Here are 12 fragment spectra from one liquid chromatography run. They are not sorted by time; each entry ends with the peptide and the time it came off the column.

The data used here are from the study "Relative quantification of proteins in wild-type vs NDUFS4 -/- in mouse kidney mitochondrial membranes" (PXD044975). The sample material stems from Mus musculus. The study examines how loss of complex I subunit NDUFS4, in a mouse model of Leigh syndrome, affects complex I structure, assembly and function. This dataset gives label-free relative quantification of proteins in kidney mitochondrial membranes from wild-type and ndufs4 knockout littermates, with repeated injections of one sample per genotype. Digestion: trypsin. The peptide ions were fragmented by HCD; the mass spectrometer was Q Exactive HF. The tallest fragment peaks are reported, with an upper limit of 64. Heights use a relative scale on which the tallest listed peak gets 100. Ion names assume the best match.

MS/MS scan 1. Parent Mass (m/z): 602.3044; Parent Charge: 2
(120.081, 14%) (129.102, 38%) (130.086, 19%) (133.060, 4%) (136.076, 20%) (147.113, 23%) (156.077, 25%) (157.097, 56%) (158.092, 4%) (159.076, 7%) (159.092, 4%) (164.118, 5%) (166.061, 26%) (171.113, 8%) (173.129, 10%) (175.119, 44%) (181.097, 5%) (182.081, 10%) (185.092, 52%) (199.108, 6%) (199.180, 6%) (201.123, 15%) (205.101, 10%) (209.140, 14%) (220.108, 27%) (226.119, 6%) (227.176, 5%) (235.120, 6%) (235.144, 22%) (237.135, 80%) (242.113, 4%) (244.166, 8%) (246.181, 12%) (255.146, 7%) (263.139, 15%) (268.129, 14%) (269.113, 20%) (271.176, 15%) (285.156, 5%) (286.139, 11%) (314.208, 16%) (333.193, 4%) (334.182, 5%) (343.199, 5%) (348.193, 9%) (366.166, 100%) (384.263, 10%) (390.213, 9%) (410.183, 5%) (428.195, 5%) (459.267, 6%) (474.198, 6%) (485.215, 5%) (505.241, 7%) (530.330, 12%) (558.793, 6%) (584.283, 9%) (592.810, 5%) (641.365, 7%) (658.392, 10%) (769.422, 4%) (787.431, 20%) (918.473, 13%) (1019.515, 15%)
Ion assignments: y1 147.11; y2 246.18; y5 530.33; y6 658.39; y7 787.43; y8 918.47; y9 1019.52; y10(2+) 558.79; b2 185.09; b3 286.14; y1-H2O 129.10; y1-NH3 130.09; y6-NH3 641.37; y7-H2O 769.42; b3-H2O 268.13; a2 157.10; internal GNI 285.16
Proposed peptides:
1) SPTMEQGNIVK [0.99]
Eluted at 21.8 min

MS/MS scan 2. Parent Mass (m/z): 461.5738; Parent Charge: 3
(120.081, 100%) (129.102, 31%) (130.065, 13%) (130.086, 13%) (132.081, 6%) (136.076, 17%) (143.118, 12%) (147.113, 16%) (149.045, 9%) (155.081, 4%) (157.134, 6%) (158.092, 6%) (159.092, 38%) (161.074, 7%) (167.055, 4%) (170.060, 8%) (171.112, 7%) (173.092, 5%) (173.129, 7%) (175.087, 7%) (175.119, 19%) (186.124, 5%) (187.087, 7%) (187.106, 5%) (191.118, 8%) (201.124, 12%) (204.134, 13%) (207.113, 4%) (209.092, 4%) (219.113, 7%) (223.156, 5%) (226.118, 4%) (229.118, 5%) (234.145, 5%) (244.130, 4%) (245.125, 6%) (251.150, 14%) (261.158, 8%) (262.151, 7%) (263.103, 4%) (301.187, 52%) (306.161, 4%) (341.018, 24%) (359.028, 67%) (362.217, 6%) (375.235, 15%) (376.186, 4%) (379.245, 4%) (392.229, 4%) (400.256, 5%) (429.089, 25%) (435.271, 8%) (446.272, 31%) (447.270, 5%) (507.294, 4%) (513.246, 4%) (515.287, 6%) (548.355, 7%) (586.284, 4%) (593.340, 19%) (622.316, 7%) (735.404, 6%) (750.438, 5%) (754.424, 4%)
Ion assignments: y1 175.12; y2 262.15; y3 375.24; y4 446.27; y5 593.34; b2 244.13; b3(2+) 173.09; y1-NH3 158.09; y2-NH3 245.13; b2-H2O 226.12; b6-H2O 586.28; Imm-F 120.08; Imm-W 159.09
Proposed peptides:
1) DKTSATWFALSR [0.99]
Eluted at 39.7 min

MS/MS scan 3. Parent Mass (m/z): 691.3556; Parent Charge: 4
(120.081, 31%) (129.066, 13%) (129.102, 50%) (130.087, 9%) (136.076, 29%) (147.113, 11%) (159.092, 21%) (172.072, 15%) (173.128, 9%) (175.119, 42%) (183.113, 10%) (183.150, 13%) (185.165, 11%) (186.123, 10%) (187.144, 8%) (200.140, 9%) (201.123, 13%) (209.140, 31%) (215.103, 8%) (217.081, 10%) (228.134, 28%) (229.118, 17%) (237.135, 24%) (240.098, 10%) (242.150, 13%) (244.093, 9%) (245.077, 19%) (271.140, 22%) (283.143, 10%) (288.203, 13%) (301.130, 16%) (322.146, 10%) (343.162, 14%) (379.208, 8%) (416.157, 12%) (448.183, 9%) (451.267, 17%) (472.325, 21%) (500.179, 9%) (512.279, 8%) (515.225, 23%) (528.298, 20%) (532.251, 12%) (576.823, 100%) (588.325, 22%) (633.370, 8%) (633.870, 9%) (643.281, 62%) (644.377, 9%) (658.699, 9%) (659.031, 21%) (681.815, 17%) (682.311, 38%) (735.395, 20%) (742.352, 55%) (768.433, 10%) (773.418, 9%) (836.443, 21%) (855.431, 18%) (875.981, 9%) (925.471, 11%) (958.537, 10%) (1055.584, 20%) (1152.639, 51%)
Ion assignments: y1 175.12; y2 288.20; y4 472.33; y6 644.38; y7 773.42; y9 958.54; y10 1055.58; y10(2+) 528.30; y11 1152.64; y11(2+) 576.82; y12(2+) 633.37; y15(2+) 768.43; b2 301.13; b3 416.16; b4 515.23; b5 643.28; b5(2+) 322.15; b6 742.35; b7 855.43; internal GN 172.07; internal GK 186.12; internal VQ-CO 200.14; internal ID-CO 201.12; internal DV 215.10; internal DE-CO 217.08; internal VQ 228.13; internal ID 229.12; internal DE 245.08; internal GNV 271.14; internal DVQ 343.16; Imm-Y 136.08; y12(2+) iso1 633.87
Proposed peptides:
1) HYDVQVIDEQGNVLPPGKEGDIAIR [0.99]
Eluted at 41.8 min

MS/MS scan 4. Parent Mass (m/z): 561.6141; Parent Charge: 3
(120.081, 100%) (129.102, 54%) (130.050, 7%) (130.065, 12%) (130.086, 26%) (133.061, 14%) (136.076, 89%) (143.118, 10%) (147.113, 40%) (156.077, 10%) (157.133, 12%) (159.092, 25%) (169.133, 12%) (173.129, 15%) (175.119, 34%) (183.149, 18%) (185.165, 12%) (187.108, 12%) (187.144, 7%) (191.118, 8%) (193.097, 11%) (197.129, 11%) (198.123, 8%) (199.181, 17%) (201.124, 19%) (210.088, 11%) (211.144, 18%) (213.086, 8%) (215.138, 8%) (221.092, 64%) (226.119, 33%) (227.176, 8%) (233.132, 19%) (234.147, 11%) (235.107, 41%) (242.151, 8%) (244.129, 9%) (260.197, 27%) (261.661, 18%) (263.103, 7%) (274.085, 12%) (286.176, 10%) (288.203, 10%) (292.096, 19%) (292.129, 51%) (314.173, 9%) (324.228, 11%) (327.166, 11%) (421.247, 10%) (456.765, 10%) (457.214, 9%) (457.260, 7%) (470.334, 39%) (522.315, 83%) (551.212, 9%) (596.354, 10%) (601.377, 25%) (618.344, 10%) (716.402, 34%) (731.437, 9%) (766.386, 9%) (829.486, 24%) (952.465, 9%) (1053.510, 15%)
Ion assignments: y1 175.12; y2 288.20; y4 522.32; y4(2+) 261.66; y6 766.39; y7 952.47; y8 1053.51; b2 221.09; b3 292.13; a2 193.10; internal GAL 242.15; internal PQT 327.17; Imm-Y 136.08; Imm-W 159.09
Proposed peptides:
1) YGALPQTWEDPHLR [0.99]
Eluted at 40.4 min

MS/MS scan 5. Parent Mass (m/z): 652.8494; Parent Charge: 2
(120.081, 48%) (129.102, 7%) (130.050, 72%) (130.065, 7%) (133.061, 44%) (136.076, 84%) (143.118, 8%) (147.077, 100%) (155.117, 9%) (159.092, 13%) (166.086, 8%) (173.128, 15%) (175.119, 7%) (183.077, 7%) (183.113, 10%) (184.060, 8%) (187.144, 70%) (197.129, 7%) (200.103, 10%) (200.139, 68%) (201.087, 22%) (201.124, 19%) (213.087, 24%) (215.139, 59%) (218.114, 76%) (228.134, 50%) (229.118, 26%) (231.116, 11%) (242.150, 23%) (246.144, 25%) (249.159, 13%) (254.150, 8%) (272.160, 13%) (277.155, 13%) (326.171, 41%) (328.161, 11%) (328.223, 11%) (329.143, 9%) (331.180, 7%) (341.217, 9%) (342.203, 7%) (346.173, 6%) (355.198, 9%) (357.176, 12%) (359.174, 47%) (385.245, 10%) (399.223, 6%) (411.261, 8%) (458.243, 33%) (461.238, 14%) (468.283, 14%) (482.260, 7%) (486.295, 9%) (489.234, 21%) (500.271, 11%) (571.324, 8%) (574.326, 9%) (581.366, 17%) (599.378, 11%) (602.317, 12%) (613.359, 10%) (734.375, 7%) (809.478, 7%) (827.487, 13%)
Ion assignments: y1 133.06; y2 246.14; y6 734.38; b2 228.13; b3 359.17; b4 458.24; b5 571.32; y2-NH3 229.12; a2 200.14; a3 331.18; internal IPD 326.17; internal PDLY 489.23; internal PDLYL 602.32; Imm-Y 136.08
Proposed peptides:
1) NIMVIPDLYLN [0.98]
Eluted at 66.0 min

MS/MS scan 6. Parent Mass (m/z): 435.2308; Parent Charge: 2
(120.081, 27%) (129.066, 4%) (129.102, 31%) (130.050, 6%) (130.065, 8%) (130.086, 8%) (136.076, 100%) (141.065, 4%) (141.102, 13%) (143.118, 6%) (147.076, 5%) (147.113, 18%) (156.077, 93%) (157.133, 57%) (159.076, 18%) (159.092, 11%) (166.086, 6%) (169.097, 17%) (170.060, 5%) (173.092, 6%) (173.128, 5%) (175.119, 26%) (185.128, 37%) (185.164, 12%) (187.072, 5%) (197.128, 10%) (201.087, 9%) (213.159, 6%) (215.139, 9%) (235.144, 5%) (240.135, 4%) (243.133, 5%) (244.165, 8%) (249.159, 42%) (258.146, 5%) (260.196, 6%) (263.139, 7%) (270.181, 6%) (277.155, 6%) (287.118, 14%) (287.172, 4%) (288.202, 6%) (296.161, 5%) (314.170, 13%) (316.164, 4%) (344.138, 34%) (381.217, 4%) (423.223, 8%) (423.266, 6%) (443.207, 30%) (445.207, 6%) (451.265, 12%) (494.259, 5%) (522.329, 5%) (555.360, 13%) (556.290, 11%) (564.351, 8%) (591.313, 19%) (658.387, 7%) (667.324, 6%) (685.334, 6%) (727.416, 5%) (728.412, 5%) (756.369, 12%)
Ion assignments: y1 156.08; y2 287.12; y3 344.14; y4 443.21; y5 556.29; y6 685.33; y7 756.37; b2 185.13; b3 314.17; y6-H2O 667.32; b3-H2O 296.16; a2 157.13; internal IVG 270.18
Proposed peptides:
1) LAEIVGMH [0.99]
Eluted at 30.0 min

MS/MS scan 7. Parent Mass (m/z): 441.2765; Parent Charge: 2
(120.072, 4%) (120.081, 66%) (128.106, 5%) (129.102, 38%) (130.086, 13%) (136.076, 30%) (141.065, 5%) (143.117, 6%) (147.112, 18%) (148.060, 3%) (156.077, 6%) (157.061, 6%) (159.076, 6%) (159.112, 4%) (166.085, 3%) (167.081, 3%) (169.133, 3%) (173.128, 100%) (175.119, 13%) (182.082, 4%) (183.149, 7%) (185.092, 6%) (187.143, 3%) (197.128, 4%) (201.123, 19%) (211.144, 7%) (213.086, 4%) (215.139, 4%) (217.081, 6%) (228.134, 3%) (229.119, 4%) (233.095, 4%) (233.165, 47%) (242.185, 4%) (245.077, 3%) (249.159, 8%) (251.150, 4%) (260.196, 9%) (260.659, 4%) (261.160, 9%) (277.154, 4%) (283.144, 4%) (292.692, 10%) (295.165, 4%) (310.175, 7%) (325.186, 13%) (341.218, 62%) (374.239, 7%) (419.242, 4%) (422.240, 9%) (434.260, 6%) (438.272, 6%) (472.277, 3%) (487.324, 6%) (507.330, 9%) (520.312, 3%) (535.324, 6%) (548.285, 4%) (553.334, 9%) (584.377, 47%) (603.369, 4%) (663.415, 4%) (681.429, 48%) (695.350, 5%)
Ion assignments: y1 147.11; y2 260.20; y3 374.24; y4 487.32; y5 584.38; y5(2+) 292.69; y6 681.43; y6(2+) 341.22; b2 201.12; y1-H2O 129.10; y1-NH3 130.09; y2-H2O 242.19; a2 173.13; internal LP-CO 183.15; internal LP 211.14; internal LN 228.13; internal PLN 325.19; internal PPLN 422.24; internal PLNL 438.27; internal PPLNL 535.32
Proposed peptides:
1) SLPPLNLK [0.99]
Eluted at 33.7 min

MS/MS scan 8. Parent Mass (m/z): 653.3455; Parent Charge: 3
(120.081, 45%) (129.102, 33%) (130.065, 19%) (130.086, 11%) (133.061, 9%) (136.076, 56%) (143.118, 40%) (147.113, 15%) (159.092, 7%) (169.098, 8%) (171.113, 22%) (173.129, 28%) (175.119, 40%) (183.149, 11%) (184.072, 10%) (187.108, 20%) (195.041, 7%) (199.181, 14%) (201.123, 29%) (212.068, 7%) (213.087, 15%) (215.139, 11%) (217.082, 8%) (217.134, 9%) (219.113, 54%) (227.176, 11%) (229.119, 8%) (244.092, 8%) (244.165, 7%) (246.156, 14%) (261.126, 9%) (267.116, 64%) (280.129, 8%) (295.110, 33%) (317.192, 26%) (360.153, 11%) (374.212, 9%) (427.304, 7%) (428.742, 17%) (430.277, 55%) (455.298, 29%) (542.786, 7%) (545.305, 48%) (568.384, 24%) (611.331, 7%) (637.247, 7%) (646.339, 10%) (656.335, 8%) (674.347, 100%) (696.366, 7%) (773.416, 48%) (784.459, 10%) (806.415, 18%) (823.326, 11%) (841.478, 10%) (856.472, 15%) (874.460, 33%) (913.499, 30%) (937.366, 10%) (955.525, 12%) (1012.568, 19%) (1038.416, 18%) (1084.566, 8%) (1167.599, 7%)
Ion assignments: y1 175.12; y2 246.16; y3 317.19; y4 430.28; y5 545.31; y6 674.35; y7 773.42; y8 874.46; b5 455.30; b6 568.38; b8 784.46; b9 841.48; b10 955.53; b11 1084.57; b11(2+) 542.79; y6-H2O 656.34; b2-NH3 169.10; b12-H2O 1167.60; a5 427.30
Proposed peptides:
1) KGVGIISEGNETVEDIAAR [0.99]
Eluted at 40.1 min

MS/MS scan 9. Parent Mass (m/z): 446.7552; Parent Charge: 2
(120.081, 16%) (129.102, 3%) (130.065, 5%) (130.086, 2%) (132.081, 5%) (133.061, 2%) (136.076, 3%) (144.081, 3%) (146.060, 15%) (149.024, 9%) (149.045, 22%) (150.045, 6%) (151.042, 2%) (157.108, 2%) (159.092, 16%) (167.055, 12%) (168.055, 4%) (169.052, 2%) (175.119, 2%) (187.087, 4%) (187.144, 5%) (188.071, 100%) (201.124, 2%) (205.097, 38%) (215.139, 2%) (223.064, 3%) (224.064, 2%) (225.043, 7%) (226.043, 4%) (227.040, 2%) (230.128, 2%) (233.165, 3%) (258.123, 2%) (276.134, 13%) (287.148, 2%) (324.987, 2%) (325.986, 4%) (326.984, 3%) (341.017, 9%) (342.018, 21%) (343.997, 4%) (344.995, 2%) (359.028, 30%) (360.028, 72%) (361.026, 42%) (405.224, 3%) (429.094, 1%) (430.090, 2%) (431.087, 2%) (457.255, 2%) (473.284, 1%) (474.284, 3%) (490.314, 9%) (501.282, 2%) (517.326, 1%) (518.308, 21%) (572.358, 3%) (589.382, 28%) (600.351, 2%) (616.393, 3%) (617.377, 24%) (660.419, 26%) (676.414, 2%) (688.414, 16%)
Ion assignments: y1 205.10; y2 276.13; b3 405.22; b4 518.31; b5 617.38; b6 688.41; y1-H2O 187.09; y2-H2O 258.12; b2-NH3 287.15; b4-NH3 501.28; b5-NH3 600.35; a4 490.31; a5 589.38; a6 660.42; Imm-F 120.08; Imm-W 159.09
Proposed peptides:
1) RFTLVAW [0.95]
Eluted at 49.2 min

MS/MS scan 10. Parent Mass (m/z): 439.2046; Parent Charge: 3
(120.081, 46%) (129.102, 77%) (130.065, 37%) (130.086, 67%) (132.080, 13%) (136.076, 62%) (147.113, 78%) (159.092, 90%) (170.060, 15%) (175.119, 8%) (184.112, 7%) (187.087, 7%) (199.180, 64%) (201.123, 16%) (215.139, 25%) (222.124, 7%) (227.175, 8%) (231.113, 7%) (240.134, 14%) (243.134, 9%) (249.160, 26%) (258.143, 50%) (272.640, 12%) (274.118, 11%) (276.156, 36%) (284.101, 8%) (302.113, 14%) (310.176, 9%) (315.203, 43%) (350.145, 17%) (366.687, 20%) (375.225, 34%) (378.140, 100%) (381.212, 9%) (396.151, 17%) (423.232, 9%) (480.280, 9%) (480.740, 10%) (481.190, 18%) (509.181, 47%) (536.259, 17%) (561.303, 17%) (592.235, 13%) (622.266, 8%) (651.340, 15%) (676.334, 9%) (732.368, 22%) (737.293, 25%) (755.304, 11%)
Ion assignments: y1 147.11; y2 276.16; y3 375.23; y4 561.30; y5 676.33; b3 396.15; b6 755.30; y1-H2O 129.10; y1-NH3 130.09; y2-H2O 258.14; y4-NH3(2+) 272.64; b3-H2O 378.14; b4-H2O 509.18; b5-H2O 622.27; b6-H2O 737.29; internal DW-CO 274.12; internal DW 302.11; Imm-W 159.09
Proposed peptides:
1) EEHMIDWVEK [0.99]
Eluted at 34.1 min

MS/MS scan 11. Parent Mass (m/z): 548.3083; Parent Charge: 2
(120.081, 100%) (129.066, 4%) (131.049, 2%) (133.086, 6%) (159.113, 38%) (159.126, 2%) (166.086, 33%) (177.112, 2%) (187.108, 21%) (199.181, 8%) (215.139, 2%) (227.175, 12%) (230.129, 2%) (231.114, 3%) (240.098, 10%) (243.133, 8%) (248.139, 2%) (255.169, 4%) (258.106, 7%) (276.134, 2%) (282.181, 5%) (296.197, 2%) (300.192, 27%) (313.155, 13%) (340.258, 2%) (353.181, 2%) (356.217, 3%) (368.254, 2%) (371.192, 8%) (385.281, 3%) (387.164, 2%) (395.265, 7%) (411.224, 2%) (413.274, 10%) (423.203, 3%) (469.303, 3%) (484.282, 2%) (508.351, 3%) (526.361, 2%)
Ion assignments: y1 166.09; y2 313.16; b2 187.11; b3 300.19; b4 413.27; b5 526.36; y3-H2O 423.20; b3-H2O 282.18; b4-H2O 395.27; b5-H2O 508.35; a2 159.11; a4 385.28; internal LL-CO 199.18; internal LE-CO 215.14; internal LL 227.18; internal EQ-H2O 240.10; internal LE 243.13; internal QF-CO 248.14; internal EQ 258.11; internal QF 276.13; internal LLL 340.26; internal LEQ-H2O 353.18; internal LLE 356.22; internal LEQ 371.19; internal LLLE 469.30; Imm-F 120.08
Proposed peptides:
1) SVLLLEQFF [0.99]
Eluted at 74.1 min

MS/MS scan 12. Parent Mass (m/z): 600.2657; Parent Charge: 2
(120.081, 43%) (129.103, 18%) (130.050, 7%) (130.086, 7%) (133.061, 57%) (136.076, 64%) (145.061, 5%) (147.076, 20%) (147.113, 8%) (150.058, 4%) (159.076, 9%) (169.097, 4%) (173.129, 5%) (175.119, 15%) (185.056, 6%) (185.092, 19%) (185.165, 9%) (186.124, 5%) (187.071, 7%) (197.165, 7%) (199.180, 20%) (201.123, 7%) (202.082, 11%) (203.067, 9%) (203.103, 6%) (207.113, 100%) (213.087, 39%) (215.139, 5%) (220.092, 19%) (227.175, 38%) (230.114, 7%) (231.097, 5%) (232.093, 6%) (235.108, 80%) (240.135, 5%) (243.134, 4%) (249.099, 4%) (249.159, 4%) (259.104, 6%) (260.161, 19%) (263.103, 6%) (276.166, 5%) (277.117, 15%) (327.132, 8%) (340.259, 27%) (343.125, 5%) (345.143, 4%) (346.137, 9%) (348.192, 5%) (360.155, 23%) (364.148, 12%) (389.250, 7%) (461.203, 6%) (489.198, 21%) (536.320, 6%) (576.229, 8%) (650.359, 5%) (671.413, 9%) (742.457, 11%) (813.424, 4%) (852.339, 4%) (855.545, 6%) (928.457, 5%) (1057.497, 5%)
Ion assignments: y1 133.06; y2 220.09; y3 277.12; y4 364.15; y8 852.34; b2 235.11; b3 348.19; y2-H2O 202.08; y2-NH3 203.07; y3-H2O 259.10; y4-H2O 346.14; a2 207.11; internal SG 145.06; internal PD-CO 185.09; internal PD 213.09; internal SGS 232.09; internal DF 263.10; internal PDF 360.16; internal PDFE 489.20; internal PDFES 576.23; Imm-F 120.08; Imm-Y 136.08
Proposed peptides:
1) AYLPDFESGSN [0.99]
Eluted at 44.7 min